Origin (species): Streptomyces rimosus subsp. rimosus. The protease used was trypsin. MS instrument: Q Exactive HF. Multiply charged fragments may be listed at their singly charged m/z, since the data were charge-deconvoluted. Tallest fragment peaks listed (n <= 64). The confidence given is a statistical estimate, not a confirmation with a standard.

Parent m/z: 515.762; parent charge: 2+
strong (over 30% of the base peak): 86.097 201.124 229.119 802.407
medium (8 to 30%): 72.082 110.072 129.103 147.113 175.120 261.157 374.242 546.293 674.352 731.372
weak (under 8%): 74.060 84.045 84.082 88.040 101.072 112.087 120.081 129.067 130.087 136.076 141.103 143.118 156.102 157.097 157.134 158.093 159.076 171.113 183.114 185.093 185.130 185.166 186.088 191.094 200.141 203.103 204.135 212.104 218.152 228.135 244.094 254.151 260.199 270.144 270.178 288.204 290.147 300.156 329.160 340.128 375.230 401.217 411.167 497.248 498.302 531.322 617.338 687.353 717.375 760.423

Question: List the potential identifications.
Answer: DIAGGAGDLGGK
Confidence: high

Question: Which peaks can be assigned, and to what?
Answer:
84.082  immonium K-NH3
86.097  immonium L/I
88.040  a(1)
101.072  internal AG-CO
129.067  internal AG
129.103  y(1)-H2O
130.087  y(1)-NH3
143.118  internal LG-CO
147.113  y(1)
157.134  internal IA-CO
171.113  internal LG
185.130  internal IA
186.088  internal AGG
201.124  a(2)
204.135  y(2)
228.135  internal LGG
229.119  b(2)
244.094  internal AGD
261.157  y(3)
300.156  b(3)
374.242  y(4)
546.293  y(6)
674.352  y(8)
731.372  y(9)
802.407  y(10)

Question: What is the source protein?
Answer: Peptidase M48 domain-containing protein (SRIMR7_27210, A0ABY3Z8P2), residues 323 to 334.

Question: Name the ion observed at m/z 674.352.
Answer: The peak at m/z 674.352 is the ion y(8), which here means the last 8 residues (GAGDLGGK), charge 1+.